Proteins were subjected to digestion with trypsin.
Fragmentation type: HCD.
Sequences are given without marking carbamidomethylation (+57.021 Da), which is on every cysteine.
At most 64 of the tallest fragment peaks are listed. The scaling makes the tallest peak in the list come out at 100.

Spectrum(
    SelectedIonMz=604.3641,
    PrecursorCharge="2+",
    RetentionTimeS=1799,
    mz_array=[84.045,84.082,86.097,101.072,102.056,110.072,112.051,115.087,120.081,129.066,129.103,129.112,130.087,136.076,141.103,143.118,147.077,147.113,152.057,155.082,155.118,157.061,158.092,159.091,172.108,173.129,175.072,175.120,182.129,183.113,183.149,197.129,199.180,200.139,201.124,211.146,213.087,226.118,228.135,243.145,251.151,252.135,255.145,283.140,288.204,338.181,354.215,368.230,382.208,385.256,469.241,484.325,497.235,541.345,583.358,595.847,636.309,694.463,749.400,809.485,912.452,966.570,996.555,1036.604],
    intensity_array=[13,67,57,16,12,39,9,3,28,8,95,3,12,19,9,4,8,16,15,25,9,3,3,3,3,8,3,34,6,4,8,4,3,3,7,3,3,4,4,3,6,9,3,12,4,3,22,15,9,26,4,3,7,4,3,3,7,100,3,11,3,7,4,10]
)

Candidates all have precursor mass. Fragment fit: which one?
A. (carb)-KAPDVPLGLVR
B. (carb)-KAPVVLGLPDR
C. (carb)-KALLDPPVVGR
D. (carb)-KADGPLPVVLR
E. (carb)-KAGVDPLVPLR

E, sequence (carb)-KAGVDPLVPLR. Match counts for b and y ions: 4 for A, 4 for B, 4 for C, 5 for D and 8 for E.

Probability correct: 99%
Peak assignments: [(694.46, "y6"), (84.08, "immonium K-NH3"), (86.10, "immonium L/I"), (175.12, "y1"), (385.26, "y3"), (368.23, "y3-NH3"), (283.14, "b3-NH3"), (809.49, "y7"), (382.21, "b4-NH3"), (497.24, "b5-NH3"), (226.12, "b2-NH3"), (288.20, "y2"), (228.14, "internal-AGV"), (129.11, "immonium R"), (172.11, "b1"), (243.15, "b2"), (158.09, "y1-NH3"), (484.33, "y4"), (595.85, "prec-NH3(2+)")]